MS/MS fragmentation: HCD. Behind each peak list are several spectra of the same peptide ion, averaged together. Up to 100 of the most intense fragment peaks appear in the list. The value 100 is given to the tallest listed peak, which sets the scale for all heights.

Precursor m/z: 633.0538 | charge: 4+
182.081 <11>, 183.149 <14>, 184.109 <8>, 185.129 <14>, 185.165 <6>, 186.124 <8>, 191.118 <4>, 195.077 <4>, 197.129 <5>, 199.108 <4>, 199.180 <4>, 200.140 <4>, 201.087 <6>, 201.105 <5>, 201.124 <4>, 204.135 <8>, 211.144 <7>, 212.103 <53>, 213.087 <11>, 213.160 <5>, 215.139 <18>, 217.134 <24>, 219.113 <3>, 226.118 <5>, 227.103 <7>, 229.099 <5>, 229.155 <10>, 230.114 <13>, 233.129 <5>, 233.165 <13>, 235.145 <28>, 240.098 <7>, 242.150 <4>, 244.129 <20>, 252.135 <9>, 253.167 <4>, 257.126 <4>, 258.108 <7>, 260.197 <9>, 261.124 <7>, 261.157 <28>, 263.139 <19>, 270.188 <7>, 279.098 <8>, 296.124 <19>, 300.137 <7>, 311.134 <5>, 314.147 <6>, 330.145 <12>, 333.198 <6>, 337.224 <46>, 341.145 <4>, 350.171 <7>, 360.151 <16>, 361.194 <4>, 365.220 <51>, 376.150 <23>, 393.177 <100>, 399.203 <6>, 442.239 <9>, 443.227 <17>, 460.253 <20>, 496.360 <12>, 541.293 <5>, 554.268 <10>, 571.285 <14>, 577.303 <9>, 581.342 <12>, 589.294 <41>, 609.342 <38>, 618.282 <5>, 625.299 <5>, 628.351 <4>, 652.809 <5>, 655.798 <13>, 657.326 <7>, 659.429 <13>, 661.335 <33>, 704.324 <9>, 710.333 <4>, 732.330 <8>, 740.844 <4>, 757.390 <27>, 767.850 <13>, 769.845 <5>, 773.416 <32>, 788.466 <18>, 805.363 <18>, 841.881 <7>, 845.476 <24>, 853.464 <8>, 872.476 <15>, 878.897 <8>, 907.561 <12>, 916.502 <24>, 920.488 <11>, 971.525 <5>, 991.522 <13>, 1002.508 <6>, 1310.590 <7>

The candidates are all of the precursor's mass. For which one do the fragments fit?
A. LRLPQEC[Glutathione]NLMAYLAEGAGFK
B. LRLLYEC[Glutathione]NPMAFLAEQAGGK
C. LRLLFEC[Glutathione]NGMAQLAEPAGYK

B fits best. Count the b and y ions that match: 1 for A, 16 for B and 3 for C.

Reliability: confident, 99%
Peaks accounted for:
204.14 y(2)
261.16 y(3)
460.25 y(5)
589.29 y(6)
773.42 y(8)
920.49 y(9)
991.52 y(10)
496.36 b(4)
659.43 b(5)
788.47 b(6)
1310.59 b(8)
655.80 b(8)²⁺
704.32 b(9)²⁺
769.85 b(10)²⁺
805.36 b(11)²⁺
878.90 b(12)²⁺
186.12 y(2)-H2O
244.13 y(3)-NH3
443.23 y(5)-NH3
571.29 y(6)-H2O
253.17 b(2)-NH3
257.13 internal-QAG
300.14 internal-PMA
314.15 internal-QAGG